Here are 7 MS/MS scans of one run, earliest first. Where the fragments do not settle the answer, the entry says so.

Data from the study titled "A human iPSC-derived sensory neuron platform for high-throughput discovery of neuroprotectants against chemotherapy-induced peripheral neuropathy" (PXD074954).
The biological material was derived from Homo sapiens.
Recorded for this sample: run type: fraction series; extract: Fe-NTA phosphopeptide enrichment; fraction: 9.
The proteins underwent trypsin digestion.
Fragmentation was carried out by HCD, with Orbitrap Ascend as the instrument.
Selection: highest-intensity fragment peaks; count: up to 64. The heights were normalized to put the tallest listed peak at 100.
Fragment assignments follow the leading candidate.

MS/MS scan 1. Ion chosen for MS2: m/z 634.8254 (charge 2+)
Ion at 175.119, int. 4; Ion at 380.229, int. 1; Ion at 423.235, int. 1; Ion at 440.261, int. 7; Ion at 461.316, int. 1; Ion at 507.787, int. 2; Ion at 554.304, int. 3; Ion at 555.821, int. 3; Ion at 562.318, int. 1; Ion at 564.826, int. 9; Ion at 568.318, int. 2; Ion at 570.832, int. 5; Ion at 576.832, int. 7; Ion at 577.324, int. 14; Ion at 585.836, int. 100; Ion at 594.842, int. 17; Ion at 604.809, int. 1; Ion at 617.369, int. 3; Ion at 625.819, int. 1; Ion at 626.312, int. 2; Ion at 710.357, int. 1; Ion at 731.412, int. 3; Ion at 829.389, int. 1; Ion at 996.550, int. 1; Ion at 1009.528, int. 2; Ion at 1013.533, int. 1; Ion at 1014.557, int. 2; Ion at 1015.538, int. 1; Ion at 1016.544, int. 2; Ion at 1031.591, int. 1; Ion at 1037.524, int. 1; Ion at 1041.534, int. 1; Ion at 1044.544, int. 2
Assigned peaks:
175.119 → y1
440.261 → y4
554.304 → y5
461.316 → b1
829.389 → b4
423.235 → y4-17
710.357 → y7-98
617.369 → b3-98
731.412 → b4-98
996.550 → b7-98
585.836 → prec-98(2+)
625.819 → prec-18(2+)
626.312 → prec-17(2+)
Possible identities: {"(+304.21)-RS(+79.97)SNPPAR": "55%", "(+304.21)-RSS(+79.97)NPPAR": "40%"}
Protein's organism: Homo sapiens

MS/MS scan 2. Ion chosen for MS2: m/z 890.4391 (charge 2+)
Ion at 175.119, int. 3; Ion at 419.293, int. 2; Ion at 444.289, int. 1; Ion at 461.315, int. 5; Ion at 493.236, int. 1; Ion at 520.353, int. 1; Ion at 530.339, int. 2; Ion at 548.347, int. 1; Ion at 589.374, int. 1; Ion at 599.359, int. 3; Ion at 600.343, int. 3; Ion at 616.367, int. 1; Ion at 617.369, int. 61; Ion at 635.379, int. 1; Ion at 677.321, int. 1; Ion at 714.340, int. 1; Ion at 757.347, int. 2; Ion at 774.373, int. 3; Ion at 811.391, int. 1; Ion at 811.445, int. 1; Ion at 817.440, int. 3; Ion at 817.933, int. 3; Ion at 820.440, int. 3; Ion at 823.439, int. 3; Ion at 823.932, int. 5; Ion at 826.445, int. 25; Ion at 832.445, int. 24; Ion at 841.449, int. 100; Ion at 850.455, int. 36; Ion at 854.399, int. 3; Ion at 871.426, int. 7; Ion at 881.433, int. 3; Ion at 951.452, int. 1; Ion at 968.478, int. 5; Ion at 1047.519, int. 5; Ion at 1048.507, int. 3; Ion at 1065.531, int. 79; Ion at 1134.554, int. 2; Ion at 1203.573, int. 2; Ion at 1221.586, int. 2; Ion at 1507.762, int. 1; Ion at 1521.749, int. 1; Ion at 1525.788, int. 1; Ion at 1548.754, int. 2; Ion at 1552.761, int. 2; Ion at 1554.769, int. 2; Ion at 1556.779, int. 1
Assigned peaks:
175.119 → y1
493.236 → y5
677.321 → y7
774.373 → y8
871.426 → y9
968.478 → y10
1065.531 → y11
461.315 → b1
548.347 → b2
757.347 → y8-17
854.399 → y9-17
951.452 → y10-17
1047.519 → y11-18
1048.507 → y11-17
1134.554 → y12-98
1221.586 → y13-98
530.339 → b2-18
617.369 → b3-98
520.353 → a2
841.449 → prec-98(2+)
881.433 → prec-18(2+)
Possible identities: {"(+304.21)-RSS(+79.97)PPPPPSGSSSR": "99%"}
Chemical formula: C65[13C]7H120N21[15N]2O27P; Precursor error: -0.0 ppm; Protein's organism: Homo sapiens; Residues whose order the peaks leave open: P8-S9, G10-S13

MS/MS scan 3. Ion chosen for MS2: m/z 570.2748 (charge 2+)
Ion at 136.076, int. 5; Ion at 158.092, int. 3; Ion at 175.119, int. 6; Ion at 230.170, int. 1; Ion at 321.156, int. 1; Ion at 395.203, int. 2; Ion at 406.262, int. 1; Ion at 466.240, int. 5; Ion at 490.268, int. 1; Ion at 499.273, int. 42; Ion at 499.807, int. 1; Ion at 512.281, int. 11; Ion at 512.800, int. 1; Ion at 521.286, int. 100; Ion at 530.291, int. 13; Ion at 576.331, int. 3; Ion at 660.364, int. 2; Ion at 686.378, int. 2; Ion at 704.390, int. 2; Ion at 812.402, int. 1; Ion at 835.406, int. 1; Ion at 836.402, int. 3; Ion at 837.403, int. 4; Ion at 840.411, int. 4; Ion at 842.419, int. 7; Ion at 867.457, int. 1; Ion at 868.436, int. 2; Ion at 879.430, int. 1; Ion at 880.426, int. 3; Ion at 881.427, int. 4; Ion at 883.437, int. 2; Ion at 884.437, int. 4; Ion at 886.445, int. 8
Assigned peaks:
175.119 → y1
395.203 → y3
466.240 → y4
406.262 → b1
158.092 → y1-17
321.156 → y2-17
576.331 → b3-98
704.390 → b5-98
867.457 → b6-98
521.286 → prec-98(2+)
136.076 → imm(Y)
Possible identities: {"(+304.21)-TTS(+79.97)AGYR": "60%", "(+304.21)-TT(+79.97)SAGYR": "35%"}
Protein's organism: Homo sapiens

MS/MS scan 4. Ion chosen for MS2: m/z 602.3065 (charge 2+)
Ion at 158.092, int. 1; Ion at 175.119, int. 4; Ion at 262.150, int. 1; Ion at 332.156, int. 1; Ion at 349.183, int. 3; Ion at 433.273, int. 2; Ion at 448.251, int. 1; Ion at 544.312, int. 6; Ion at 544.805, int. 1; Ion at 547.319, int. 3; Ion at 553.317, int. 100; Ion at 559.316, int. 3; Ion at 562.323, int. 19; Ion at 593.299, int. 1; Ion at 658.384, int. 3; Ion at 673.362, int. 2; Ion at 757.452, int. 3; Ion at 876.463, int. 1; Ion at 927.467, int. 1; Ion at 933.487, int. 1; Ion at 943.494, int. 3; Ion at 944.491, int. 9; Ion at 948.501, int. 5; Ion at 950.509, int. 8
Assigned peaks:
175.119 → y1
262.150 → y2
349.183 → y3
448.251 → y4
547.319 → y5
433.273 → b1
158.092 → y1-17
332.156 → y3-17
673.362 → y7-98
559.316 → b3-98
658.384 → b4-98
757.452 → b5-98
553.317 → prec-98(2+)
593.299 → prec-18(2+)
Possible identities: {"(+304.21)-QGS(+79.97)VVSSR": "99%"}
Chemical formula: C40[13C]7H84N13[15N]2O19P; Precursor error: +0.3 ppm; Protein's organism: Homo sapiens; Residues whose order the peaks leave open: G2-S3

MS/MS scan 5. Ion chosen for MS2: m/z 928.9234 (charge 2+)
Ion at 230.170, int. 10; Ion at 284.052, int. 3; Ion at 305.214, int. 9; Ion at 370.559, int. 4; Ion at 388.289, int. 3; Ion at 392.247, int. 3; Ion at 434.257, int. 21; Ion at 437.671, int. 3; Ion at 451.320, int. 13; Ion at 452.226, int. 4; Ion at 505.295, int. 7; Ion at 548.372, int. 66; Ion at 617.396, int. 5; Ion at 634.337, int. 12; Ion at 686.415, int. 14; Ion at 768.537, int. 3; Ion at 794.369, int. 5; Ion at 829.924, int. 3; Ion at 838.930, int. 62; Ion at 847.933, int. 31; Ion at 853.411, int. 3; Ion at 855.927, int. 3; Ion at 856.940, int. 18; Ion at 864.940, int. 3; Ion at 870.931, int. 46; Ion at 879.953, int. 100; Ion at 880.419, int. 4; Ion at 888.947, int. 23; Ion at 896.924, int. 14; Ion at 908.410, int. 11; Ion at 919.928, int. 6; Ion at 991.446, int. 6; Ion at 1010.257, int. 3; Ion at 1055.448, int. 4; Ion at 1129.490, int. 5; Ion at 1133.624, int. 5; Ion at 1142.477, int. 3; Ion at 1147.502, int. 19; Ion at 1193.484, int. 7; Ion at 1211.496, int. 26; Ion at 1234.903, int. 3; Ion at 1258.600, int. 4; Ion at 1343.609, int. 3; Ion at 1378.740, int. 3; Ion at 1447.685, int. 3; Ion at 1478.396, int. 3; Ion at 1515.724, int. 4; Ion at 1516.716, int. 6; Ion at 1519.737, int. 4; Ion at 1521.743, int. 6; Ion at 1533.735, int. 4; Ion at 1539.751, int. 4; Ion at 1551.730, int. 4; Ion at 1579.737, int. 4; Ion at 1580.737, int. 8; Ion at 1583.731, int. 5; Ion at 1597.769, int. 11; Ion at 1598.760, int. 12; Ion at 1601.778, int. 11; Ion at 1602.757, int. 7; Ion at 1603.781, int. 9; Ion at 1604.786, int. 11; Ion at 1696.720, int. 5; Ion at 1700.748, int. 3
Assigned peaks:
451.320 → y1
548.372 → y2
434.257 → b1
505.295 → b2
634.337 → b3
794.369 → b4
908.410 → b5
1055.448 → b6
1142.477 → b7
617.396 → y3-98
991.446 → b6-64
1211.496 → b8-98
880.419 → a5
896.924 → prec-64(2+)
305.214 → cleaved tag
Possible identities: {"(+304.21)-EAEC(+57.02)NM(+15.99)SS(+79.97)PK(+304.21)": "99%"}
Chemical formula: C60[13C]14H124N15[15N]4O29PS2; Precursor error: -1.1 ppm; Protein's organism: Homo sapiens; Residues whose order the peaks leave open: none

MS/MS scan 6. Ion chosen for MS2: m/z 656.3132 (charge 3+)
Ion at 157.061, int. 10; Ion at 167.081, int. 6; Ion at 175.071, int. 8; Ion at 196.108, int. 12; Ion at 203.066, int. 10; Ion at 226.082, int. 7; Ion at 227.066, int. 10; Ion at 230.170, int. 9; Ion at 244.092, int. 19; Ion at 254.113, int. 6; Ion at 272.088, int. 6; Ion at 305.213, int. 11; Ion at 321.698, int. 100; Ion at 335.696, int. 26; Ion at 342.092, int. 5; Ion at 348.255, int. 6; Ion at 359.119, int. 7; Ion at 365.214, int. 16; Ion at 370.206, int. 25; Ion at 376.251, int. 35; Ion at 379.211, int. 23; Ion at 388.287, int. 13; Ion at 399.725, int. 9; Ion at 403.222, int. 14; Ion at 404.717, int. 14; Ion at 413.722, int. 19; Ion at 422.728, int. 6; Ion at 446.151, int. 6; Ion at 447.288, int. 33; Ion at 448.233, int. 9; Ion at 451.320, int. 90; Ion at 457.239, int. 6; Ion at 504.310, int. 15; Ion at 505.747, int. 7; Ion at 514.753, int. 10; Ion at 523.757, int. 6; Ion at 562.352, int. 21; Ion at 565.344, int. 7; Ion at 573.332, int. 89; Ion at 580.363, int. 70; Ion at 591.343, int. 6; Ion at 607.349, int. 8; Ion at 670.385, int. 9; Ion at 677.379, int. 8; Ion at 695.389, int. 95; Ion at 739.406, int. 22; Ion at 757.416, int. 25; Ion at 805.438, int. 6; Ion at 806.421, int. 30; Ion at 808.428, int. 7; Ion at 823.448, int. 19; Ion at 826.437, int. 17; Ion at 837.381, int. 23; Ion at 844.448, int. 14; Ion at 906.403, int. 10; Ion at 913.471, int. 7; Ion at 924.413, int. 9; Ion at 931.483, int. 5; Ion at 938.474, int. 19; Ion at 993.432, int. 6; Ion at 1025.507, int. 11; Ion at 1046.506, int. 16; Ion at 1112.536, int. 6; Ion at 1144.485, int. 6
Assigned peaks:
451.320 → y1
580.363 → y2
695.389 → y3
823.448 → y4
938.474 → y5
1025.507 → y6
1112.536 → y7
376.251 → b1
447.288 → b2
504.310 → b3
1144.485 → b9
562.352 → y2-18
677.379 → y3-18
805.438 → y4-18
806.421 → y4-17
403.222 → y4-18(2+)
573.332 → b4-98
670.385 → b5-98
757.416 → b6-98
837.381 → b6-18
844.448 → b7-98
924.413 → b7-18
931.483 → b8-98
1046.506 → b9-98
348.255 → a1
157.061 → int SS-18
175.071 → int SS
203.066 → int SD
244.092 → int DQ
359.119 → int DQD
446.151 → int SDQD
305.213 → cleaved tag
Possible identities: {"(+304.21)-AAGS(+79.97)PSSSDQDEK(+304.21)": "95%"}
Chemical formula: C65[13C]14H130N17[15N]4O34P; Precursor error: -0.0 ppm; Protein's organism: Homo sapiens; Residues whose order the peaks leave open: S4-S6

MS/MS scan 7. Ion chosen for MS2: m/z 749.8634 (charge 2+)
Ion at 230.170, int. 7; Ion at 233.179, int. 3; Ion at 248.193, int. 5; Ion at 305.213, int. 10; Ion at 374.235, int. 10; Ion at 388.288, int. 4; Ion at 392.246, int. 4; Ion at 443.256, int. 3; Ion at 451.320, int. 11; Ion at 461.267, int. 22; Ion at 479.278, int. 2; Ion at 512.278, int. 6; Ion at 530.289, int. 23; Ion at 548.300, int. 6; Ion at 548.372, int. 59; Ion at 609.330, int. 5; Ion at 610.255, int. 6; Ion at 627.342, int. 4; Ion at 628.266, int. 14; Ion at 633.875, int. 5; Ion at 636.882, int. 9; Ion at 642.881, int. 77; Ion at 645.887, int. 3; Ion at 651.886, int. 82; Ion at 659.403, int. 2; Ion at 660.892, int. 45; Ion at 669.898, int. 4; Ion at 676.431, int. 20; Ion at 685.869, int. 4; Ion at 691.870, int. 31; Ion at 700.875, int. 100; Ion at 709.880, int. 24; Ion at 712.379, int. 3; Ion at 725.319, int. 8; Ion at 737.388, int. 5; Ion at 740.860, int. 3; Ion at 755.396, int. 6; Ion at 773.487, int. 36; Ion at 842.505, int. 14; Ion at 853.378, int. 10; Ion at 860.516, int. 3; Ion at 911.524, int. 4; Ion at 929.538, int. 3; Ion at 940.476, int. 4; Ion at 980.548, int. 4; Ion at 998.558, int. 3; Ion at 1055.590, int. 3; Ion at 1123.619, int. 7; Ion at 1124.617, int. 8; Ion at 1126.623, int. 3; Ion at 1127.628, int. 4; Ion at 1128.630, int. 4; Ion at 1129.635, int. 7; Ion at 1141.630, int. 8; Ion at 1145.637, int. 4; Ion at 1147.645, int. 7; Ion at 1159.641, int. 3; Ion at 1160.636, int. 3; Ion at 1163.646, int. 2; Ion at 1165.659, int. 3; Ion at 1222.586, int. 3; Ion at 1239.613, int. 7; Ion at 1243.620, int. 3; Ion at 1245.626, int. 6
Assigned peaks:
451.320 → y1
548.372 → y2
676.431 → y3
773.487 → y4
940.476 → y5
392.246 → b1
659.403 → y3-17
842.505 → y5-98
461.267 → b2-98
628.266 → b3-98
725.319 → b4-98
853.378 → b5-98
700.875 → prec-98(2+)
740.860 → prec-18(2+)
305.213 → cleaved tag
Possible identities: {"(+304.21)-SS(+79.97)S(+79.97)PQPK(+304.21)": "60%", "(+304.21)-S(+79.97)SS(+79.97)PQPK(+304.21)": "35%"}